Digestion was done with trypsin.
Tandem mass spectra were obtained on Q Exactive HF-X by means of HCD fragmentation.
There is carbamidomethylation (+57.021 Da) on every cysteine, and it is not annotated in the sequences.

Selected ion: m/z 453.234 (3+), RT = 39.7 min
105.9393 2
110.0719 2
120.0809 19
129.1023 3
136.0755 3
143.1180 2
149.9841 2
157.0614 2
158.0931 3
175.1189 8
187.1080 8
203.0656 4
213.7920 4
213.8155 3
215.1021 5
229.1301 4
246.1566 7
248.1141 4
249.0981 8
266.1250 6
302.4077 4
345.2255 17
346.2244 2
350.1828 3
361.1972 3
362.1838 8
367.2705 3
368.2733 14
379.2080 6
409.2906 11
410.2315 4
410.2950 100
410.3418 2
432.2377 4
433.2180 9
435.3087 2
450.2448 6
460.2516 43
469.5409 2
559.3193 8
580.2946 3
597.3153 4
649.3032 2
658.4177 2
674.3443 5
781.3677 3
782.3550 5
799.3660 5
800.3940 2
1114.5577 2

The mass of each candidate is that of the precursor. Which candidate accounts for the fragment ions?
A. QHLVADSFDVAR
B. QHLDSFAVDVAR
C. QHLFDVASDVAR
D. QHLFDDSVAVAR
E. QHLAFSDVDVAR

Answer: E (QHLAFSDVDVAR).

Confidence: 99%
Marked peaks:
175.1189  y1
246.1566  y2
345.2255  y3
460.2516  y4
559.3193  y5
674.3443  y6
266.1250  b2
379.2080  b3
450.2448  b4
597.3153  b5
799.3660  b7
158.0931  y1-NH3
229.1301  y2-NH3
248.1141  b2-H2O
249.0981  b2-NH3
361.1972  b3-H2O
362.1838  b3-NH3
432.2377  b4-H2O
433.2180  b4-NH3
580.2946  b5-NH3
781.3677  b7-H2O
782.3550  b7-NH3
187.1080  int(DV-CO)
203.0656  int(SD)
215.1021  int(DV)
110.0719  imm. H
120.0809  imm. F